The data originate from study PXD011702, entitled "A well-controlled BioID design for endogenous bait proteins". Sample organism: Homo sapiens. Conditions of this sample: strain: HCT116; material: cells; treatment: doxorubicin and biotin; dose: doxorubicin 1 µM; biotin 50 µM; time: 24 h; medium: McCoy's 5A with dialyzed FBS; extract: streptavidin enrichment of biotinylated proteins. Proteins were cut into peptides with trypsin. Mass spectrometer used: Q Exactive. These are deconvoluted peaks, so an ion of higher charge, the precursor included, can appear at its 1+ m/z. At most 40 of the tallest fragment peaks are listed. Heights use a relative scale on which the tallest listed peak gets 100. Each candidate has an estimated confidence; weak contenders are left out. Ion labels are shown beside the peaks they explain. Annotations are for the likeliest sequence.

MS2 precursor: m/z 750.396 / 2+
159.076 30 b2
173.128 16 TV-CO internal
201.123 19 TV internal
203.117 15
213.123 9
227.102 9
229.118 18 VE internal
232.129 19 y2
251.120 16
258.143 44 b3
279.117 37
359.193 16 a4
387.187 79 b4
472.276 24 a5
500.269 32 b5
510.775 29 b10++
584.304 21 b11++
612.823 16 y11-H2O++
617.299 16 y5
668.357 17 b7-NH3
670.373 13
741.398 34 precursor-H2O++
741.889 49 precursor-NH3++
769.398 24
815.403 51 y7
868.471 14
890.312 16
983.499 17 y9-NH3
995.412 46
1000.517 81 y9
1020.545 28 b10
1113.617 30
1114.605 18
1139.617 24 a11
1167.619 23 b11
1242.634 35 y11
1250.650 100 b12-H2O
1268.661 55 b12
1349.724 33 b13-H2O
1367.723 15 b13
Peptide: TGVELGKPTHFTVN
Confidence in the match: 99%
Alternative assignments: none
Modified residues: none | Molecular formula: C67H106N18O21 | Calculated mass: 1498.7780 Da | Explained intensity: 79% | Bond coverage: 10 of 13 | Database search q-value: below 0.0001 | Precursor neutral mass: 1498.777 Da | Specificity: one end was not made by the enzyme | Residues whose order the peaks leave open: T1-G2, G6-K7, P8-T9